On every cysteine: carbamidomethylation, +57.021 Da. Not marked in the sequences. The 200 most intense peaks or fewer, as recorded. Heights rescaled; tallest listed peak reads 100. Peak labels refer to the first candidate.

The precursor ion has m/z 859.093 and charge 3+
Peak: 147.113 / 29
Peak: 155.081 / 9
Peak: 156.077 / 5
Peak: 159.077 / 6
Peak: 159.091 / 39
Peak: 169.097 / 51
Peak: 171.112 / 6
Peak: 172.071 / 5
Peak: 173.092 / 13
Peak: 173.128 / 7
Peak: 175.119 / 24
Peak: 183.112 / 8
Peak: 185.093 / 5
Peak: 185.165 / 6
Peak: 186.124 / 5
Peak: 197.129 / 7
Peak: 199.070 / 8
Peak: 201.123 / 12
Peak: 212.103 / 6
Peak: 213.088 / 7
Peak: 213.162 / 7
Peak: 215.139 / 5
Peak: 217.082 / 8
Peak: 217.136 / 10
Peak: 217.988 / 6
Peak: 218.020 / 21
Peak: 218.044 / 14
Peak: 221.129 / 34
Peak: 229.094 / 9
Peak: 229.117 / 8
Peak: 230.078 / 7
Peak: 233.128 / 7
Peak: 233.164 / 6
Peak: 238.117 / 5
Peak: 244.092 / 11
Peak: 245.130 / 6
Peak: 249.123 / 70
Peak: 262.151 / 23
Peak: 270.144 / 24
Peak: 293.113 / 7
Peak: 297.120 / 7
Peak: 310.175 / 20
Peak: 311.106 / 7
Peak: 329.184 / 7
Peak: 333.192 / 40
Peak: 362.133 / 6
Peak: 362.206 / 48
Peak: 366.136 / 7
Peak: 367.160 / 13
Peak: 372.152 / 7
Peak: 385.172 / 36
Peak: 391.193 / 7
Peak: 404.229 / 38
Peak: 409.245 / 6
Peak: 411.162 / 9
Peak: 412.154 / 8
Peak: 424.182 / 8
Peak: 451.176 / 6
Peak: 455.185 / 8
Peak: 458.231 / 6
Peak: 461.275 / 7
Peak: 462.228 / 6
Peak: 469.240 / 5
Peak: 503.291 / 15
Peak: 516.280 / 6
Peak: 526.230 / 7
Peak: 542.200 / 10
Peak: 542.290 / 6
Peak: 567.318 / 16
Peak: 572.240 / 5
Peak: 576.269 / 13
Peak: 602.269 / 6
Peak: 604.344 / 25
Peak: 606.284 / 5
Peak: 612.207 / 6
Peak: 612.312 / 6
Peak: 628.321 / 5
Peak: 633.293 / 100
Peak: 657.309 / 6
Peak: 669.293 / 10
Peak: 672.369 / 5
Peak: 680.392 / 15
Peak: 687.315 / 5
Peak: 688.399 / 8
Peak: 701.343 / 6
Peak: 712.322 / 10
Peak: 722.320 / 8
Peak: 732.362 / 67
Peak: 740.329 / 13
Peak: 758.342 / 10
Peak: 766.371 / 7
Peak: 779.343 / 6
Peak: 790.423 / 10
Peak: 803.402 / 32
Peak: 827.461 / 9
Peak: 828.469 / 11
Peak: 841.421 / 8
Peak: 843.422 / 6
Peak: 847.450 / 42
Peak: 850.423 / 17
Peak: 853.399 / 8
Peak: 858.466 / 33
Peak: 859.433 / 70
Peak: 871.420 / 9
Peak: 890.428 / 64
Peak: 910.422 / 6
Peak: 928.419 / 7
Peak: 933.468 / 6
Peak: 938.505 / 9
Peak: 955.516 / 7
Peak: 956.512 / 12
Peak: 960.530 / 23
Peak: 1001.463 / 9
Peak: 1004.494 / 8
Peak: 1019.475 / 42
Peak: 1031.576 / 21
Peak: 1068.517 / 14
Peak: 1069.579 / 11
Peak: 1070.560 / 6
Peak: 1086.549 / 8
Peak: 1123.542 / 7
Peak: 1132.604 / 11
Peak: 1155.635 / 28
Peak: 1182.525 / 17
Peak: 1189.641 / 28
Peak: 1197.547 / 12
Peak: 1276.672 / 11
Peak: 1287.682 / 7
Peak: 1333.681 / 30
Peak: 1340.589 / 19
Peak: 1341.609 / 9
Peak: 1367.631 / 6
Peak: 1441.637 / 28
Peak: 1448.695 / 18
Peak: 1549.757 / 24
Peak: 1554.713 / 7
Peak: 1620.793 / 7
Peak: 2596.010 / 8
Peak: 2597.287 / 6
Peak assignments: 147.113 y1, 310.175 y2, 409.245 y3, 567.318 y5, 680.392 y6, 827.461 y7, 955.516 y8, 1155.635 y10, 201.123 b2, 329.184 b3, 938.505 y8-NH3, 183.112 b2-H2O, 173.128 a2, 853.399 parent-NH3 3+
Proposed peptide: TVQCLSREAGGNM(+15.99)SIQFLGTVYK
Match confidence: fairly high, 90%
Next best: none found
Modified residues: oxidation on M13; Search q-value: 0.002; Organism: Homo sapiens; Residues whose order the peaks leave open: T1-V2, C4-M13, S14-I15, G19-T20

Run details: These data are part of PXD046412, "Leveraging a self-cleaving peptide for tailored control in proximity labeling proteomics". The sample comes from Homo sapiens. The sample: material: cells; extract: streptavidin pull-down of biotinylated proteins. Proteolytic enzyme: trypsin. Instrument for these spectra: Q Exactive HF. Note that fragments of known charge are reported as if singly charged.